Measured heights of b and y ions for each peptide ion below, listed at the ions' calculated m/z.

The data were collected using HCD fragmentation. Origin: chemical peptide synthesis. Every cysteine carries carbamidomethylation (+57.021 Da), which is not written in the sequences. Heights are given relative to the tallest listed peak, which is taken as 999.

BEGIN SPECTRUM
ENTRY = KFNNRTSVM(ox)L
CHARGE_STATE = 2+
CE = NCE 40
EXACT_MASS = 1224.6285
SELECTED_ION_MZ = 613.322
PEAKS
	132.102 (500) y1
	276.171 (375) b2
	279.137 (999) y2
	330.682 (62) b5²⁺
	378.206 (125) y3
	381.206 (62) b6²⁺
	390.214 (125) b3
	424.722 (687) b7²⁺
	474.257 (562) b8²⁺
	504.257 (125) b4
	547.774 (125) b9²⁺
	660.358 (250) b5
	761.405 (125) b6
	836.429 (187) y7
	848.437 (500) b7
	947.506 (500) b8
	950.472 (562) y8
	1097.541 (437) y9
END SPECTRUM

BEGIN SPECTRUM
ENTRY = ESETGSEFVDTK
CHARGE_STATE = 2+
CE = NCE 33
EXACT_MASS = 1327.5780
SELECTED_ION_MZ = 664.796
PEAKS
	147.113 (230) y1
	217.082 (360) b2
	248.160 (999) y2
	346.124 (60) b3
	363.187 (849) y3
	447.172 (30) b4
	462.256 (400) y4
	492.238 (70) y9²⁺
	609.324 (569) y5
	738.367 (290) y6
	825.399 (539) y7
	882.420 (959) y8
	983.468 (669) y9
	1112.511 (120) y10
	1199.543 (60) y11
END SPECTRUM

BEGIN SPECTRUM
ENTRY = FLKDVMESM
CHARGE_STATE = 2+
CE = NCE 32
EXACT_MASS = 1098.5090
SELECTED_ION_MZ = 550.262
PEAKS
	150.058 (999) y1
	237.090 (769) y2
	261.160 (80) b2
	389.255 (40) b3
	504.282 (160) b4
	603.350 (200) b5
	734.391 (240) b6
	839.364 (190) y7
	863.433 (200) b7
	950.465 (70) b8
	952.448 (60) y8
END SPECTRUM

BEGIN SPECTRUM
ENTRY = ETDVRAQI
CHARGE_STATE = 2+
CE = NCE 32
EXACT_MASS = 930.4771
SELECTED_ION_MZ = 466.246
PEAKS
	132.102 (380) y1
	231.098 (70) b2
	260.160 (30) y2
	301.151 (20) b5²⁺
	331.198 (20) y3
	346.124 (30) b3
	487.299 (619) y4
	586.367 (609) y5
	601.294 (40) b5
	701.394 (999) y6
	800.390 (90) b7
	802.442 (160) y7
END SPECTRUM

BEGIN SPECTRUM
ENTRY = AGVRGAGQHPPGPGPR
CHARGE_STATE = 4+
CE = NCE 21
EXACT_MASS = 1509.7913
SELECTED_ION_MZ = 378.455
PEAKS
	129.066 (20) b2
	213.627 (50) y4²⁺
	272.172 (30) y2
	290.664 (10) y6²⁺
	329.193 (40) y3
	339.190 (230) y7²⁺
	362.525 (10) b12³⁺
	407.720 (10) y8²⁺
	417.720 (40) b9²⁺
	426.246 (30) y4
	428.562 (30) y13³⁺
	461.585 (230) y14³⁺
	480.592 (999) y15³⁺
	483.267 (20) y5
	500.260 (30) y10²⁺
	543.284 (150) b12²⁺
	580.320 (60) y6
	677.373 (50) y7
	697.374 (30) b8
END SPECTRUM

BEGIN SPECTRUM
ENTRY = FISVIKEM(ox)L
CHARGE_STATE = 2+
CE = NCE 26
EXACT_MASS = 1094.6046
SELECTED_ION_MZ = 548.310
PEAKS
	132.102 (10) y1
	261.160 (270) b2
	348.192 (60) b3
	408.180 (10) y3
	447.260 (10) b4
	474.775 (10) y8²⁺
	482.762 (10) b8²⁺
	536.275 (120) y4
	649.359 (220) y5
	748.427 (90) y6
	835.459 (999) y7
	948.543 (30) y8
	964.517 (10) b8
END SPECTRUM

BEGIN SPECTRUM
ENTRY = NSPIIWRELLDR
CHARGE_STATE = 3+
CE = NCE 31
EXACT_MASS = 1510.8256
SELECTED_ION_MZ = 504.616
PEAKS
	175.119 (110) y1
	202.082 (90) b2
	401.233 (20) y6²⁺
	403.230 (30) y3
	494.272 (150) y7²⁺
	516.314 (20) y4
	550.814 (470) y8²⁺
	607.356 (320) y9²⁺
	645.357 (20) y5
	655.883 (999) y10²⁺
	699.399 (70) y11²⁺
END SPECTRUM

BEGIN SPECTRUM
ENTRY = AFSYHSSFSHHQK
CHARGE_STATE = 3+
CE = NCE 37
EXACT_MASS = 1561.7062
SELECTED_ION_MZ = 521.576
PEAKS
	147.113 (210) y1
	219.113 (420) b2
	275.171 (270) y2
	306.145 (160) b3
	318.664 (40) y5²⁺
	412.230 (909) y3
	479.230 (180) y8²⁺
	547.760 (589) y9²⁺
	549.289 (210) y4
	629.292 (180) y10²⁺
	636.321 (240) y5
	672.808 (450) y11²⁺
	746.342 (130) y12²⁺
	783.390 (220) y6
	870.422 (430) y7
	957.454 (999) y8
	1094.513 (130) y9
END SPECTRUM

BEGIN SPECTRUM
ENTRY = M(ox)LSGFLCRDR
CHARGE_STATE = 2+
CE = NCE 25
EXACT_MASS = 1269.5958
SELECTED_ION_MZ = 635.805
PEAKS
	175.119 (999) y1
	261.127 (200) b2
	290.146 (70) y2
	348.159 (40) b3
	462.229 (50) y7²⁺
	505.745 (100) y8²⁺
	562.287 (70) y9²⁺
	606.278 (70) y4
	719.362 (40) y5
	866.430 (20) y6
	923.452 (30) y7
	1010.484 (30) y8
	1096.491 (689) b9
END SPECTRUM

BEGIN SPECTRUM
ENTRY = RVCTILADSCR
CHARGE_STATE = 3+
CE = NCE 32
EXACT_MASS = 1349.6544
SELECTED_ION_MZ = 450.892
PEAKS
	175.119 (210) y1
	208.607 (60) b3²⁺
	256.177 (110) b2
	259.131 (20) b4²⁺
	335.150 (60) y2
	372.215 (20) b6²⁺
	416.207 (210) b3
	422.182 (739) y3
	468.234 (10) y8²⁺
	517.255 (869) b4
	537.209 (609) y4
	608.246 (999) y5
	630.339 (759) b5
	721.330 (649) y6
	743.423 (160) b6
	834.414 (10) y7
END SPECTRUM